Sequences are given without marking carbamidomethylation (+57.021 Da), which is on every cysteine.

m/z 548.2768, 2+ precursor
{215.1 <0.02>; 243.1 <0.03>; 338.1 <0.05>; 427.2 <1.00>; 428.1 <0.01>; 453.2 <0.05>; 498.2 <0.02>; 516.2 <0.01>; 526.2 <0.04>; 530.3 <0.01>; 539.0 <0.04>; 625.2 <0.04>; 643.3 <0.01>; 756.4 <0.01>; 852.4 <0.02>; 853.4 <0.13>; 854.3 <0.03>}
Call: ELPGFVN[Deamidated]YR
Probability correct: 99%
Modified residues: deamidation on N7
Formula: C51H74N12O15
Taxon: Homo sapiens
Peak annotations: y7^2+ 427.2 | y7 853.4 | y3 453.2 | y2 338.1 | b5-H2O 526.2 | b6-H2O 625.2 | y7 isotope 854.3 | b2 243.1 | a2 215.1 | b6 643.3 | y6 756.4

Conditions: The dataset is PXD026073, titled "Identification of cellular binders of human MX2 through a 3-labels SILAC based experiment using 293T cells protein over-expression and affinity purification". This sample is of Homo sapiens origin. Enzyme: trypsin. The measurements were made on LTQ Orbitrap Velos. Expect fragment mass errors of up to 0.5 m/z.